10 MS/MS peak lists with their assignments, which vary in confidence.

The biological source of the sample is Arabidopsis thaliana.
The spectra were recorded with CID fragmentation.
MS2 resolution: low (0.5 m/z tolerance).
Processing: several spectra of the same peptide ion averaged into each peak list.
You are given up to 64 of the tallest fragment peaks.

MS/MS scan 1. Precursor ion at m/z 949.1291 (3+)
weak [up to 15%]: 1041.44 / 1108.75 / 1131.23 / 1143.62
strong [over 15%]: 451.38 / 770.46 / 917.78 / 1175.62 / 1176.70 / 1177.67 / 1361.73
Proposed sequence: [iTRAQ8plex]-PVSGEC[Carbamidomethyl]VAAWDEVEELSAAASHAR
Match confidence: possible, 60%
Lower-ranked matches: another sequence or form (possible, 40%)
Ions assigned: 451.38 y13-H2O^3 | 770.46 y8 | 917.78 b14^2 | 1108.75 b18-H2O^2 | 1175.62 b9 | 1176.70 b9 iso1 | 1361.73 b10

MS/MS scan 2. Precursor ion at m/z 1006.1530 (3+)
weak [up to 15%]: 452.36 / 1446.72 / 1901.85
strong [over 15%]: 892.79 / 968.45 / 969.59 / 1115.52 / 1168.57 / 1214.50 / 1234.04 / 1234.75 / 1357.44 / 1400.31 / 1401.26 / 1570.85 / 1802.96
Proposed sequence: [iTRAQ8plex]-C[Carbamidomethyl]SDVSTTIDSSLTMVM[Oxidation]GDDMVK[iTRAQ8plex]
Match confidence: possible, 40%
Lower-ranked matches: [iTRAQ8plex]-C[Carbamidomethyl]SDVSTTIDSSLTMVMGDDM[Oxidation]VK[iTRAQ8plex] (unlikely, 20%); another sequence or form (possible, 40%)
The peaks do not settle the modification site.
Ions assigned for the leading candidate: 892.79 b14-H2O^2 | 968.45 y6 | 969.59 y6 iso1 | 1115.52 y7 | 1168.57 b8 or b19^2 | 1214.50 y8 | 1234.04 b20^2 | 1446.72 y10 | 1570.85 b12 | 1802.96 b14 | 1901.85 b15

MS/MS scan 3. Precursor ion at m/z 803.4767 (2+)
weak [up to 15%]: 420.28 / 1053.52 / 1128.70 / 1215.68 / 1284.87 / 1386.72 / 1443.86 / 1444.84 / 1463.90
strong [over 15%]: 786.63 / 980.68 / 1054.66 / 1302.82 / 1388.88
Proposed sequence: [iTRAQ8plex]-SSFFPALTK[iTRAQ8plex]
Match confidence: probable, 90%
Modifications: an iTRAQ 8-plex tag on the N-terminus and an iTRAQ 8-plex tag on K9
Share of listed intensity explained: 16%
Ions assigned: 980.68 y6 | 1054.66 b7

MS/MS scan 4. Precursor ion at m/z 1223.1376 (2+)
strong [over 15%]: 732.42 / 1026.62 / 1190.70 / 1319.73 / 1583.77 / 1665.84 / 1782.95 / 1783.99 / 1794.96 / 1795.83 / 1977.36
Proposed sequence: [iTRAQ8plex]-STGISLYYEMTDESLK[iTRAQ8plex]
Match confidence: probable, 90%
Modifications: an iTRAQ 8-plex tag on the N-terminus and an iTRAQ 8-plex tag on K16
Share of listed intensity explained: 73%
From protein: Elongation factor 2 (LOS1, Q9ASR1)
Location: 72-87
Ions assigned: 732.42 b5-H2O | 1026.62 b7 | 1665.84 b12 | 1782.95 y12 | 1783.99 y12 iso1 | 1794.96 b13 | 1795.83 b13 iso1

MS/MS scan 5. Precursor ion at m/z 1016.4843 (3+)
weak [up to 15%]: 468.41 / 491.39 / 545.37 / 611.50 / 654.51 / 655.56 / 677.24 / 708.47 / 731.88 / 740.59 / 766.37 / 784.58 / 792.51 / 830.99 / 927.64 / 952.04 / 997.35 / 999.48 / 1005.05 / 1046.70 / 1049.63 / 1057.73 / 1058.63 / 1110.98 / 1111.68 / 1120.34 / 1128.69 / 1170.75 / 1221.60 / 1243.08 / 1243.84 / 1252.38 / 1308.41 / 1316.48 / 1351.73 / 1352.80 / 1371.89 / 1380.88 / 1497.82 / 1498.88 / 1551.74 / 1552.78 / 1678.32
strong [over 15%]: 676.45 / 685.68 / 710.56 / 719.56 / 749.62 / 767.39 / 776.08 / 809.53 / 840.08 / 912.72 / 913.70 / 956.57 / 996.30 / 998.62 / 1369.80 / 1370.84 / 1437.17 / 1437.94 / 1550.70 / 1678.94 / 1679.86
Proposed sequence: [iTRAQ8plex]-QETEEQGDSEIQPSGATFTYEQLR
Match confidence: confident, 99%
Modifications: an iTRAQ 8-plex tag on the N-terminus
Share of listed intensity explained: 67%
From protein: Villin-2 (VLN2, O81644)
Location: 900-923
Ions assigned: 545.37 y4 | 611.50 b8^2 | 676.45 y12-H2O^2 | 685.68 y12^2 | 708.47 y5 | 719.56 b10^2 | 740.59 y13-H2O^2 | 749.62 y13^2 | 776.08 b11^2 | 792.51 b4 | 809.53 y6 | 830.99 b12-H2O^2 | 840.08 b12^2 | 956.57 y7 | 996.30 b16^2 | 1046.70 b17^2 | 1049.63 b6 | 1057.73 y8 | 1058.63 y8 iso1 | 1170.75 b19^2 | 1221.60 b8 | 1243.84 y22^2 | 1252.38 b20^2 | 1351.73 y12-H2O | 1352.80 y12-NH3 | 1369.80 y12 | 1370.84 y12 iso1 | 1380.88 b22^2 | 1437.17 b23^2 | 1497.82 y13 | 1498.88 y13 iso1 | 1550.70 b11 | 1551.74 b11 iso1 | 1678.94 b12 | 1679.86 b12 iso1

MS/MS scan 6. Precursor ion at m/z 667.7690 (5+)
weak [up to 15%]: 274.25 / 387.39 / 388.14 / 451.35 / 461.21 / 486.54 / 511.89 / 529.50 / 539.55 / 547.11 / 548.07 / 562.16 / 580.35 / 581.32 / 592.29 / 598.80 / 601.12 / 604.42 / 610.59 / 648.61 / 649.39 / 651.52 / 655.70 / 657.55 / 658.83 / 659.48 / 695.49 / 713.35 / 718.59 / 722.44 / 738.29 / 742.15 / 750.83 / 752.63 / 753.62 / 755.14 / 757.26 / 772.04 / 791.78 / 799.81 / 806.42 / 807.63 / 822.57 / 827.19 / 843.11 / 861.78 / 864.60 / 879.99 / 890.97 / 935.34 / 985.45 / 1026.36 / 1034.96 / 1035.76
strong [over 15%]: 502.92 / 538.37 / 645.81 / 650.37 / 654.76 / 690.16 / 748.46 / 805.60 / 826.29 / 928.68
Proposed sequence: [iTRAQ8plex]-ADSDEVTAPPAAAIAGSQPVGVNIAELVLVR
Match confidence: probable, 90%
Modifications: an iTRAQ 8-plex tag on the N-terminus
Share of listed intensity explained: 17%
From protein: Ribonuclease TUDOR 1 (TSN1, Q8VZG7)
Location: 489-519
Ions assigned: 274.25 y2 | 387.39 y3 | 486.54 y4 | 511.89 b7^2 | 690.16 y13^2 | 822.57 b5 | 826.29 y16^2 | 843.11 b15^2 | 861.78 y17^2

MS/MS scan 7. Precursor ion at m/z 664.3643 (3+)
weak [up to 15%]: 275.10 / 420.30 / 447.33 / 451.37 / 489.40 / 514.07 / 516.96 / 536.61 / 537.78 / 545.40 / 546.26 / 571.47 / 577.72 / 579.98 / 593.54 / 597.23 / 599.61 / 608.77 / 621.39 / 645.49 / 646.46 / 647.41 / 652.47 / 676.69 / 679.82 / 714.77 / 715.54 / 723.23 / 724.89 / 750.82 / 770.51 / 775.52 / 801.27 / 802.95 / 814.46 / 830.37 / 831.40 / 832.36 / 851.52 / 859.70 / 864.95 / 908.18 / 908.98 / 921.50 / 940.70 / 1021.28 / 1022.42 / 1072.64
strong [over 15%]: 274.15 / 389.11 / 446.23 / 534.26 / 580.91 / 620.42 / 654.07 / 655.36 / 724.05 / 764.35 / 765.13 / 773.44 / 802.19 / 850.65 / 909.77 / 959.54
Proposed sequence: [iTRAQ8plex]-ALMPIEISGETVGDVR
Match confidence: confident, 99%
Modifications: an iTRAQ 8-plex tag on the N-terminus
Share of listed intensity explained: 53%
From protein: Cytokinin riboside 5'-monophosphate phosphoribohydrolase LOG8 (LOG8, Q84MC2)
Location: 75-90
Ions assigned: 274.15 y2 | 389.11 y3 | 446.23 y4 | 447.33 y4 iso1 | 489.40 b2 | 516.96 y10^2 | 545.40 y5 | 571.47 b8-H2O^2 | 608.77 b9^2 | 620.42 b3 | 621.39 b3 iso1 | 646.46 y6 | 724.05 b11^2 | 764.35 b12-H2O^2 | 773.44 b12^2 | 775.52 y7 | 802.19 b13^2 | 830.37 b5 | 832.36 y8 | 850.65 b14-H2O^2 | 908.98 b15^2 | 959.54 b6 | 1072.64 b7

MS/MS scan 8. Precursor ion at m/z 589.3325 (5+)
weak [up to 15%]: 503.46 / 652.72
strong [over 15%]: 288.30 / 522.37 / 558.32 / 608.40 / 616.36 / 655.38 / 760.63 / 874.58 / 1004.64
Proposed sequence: [iTRAQ8plex]-IEVLLGGGDGSLAFIPN[Deamidated]DFSIAK[iTRAQ8plex]
Match confidence: possible, 60%
Lower-ranked matches: another sequence or form (possible, 40%)
Ions assigned: 522.37 y2 | 608.40 b10^2 | 655.38 y9^2

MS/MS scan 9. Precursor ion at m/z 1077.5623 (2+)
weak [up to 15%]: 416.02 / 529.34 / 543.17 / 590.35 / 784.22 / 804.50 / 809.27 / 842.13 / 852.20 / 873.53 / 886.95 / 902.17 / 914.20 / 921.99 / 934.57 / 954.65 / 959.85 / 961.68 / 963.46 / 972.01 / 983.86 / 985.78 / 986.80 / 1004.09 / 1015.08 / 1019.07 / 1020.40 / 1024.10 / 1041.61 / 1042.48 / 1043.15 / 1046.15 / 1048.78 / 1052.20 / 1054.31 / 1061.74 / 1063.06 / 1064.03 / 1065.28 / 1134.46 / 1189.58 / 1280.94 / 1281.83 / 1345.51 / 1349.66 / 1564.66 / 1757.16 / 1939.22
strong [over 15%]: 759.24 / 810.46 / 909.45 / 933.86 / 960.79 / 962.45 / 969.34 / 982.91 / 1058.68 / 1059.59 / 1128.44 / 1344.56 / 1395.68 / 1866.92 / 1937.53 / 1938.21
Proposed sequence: [iTRAQ8plex]-GEVGYPGGIFNPLNFAPT
Match confidence: probable, 90%
Modifications: an iTRAQ 8-plex tag on the N-terminus
Share of listed intensity explained: 31%
From protein: Chlorophyll a-b binding protein 4, chloroplastic (LHCA4, P27521)
Location: 181-198
Ions assigned: 590.35 b3 | 759.24 y7 | 810.46 b5 | 873.53 y8 | 1020.40 y9 | 1134.46 b9 | 1281.83 b10 | 1344.56 y13 | 1345.51 y13 iso1 | 1395.68 b11 | 1564.66 y15 | 1866.92 b15 | 1938.21 b16 | 1939.22 b16 iso1

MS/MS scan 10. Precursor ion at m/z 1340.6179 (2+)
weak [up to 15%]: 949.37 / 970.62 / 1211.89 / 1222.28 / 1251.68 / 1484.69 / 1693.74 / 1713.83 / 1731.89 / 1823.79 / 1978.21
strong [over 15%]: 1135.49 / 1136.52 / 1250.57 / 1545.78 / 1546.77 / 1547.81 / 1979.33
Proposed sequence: [iTRAQ8plex]-IGEVHEGTATMDWMEQEQER
Match confidence: possible, 60%
Lower-ranked matches: another sequence or form (possible, 40%)
Ions assigned: 949.37 y7 | 1135.49 y8 | 1136.52 y8 iso1 | 1250.57 y9 | 1251.68 y9 iso1 | 1545.78 b12 | 1546.77 b12 iso1 | 1693.74 y14-H2O | 1713.83 b13-H2O | 1731.89 b13 | 1823.79 y15-NH3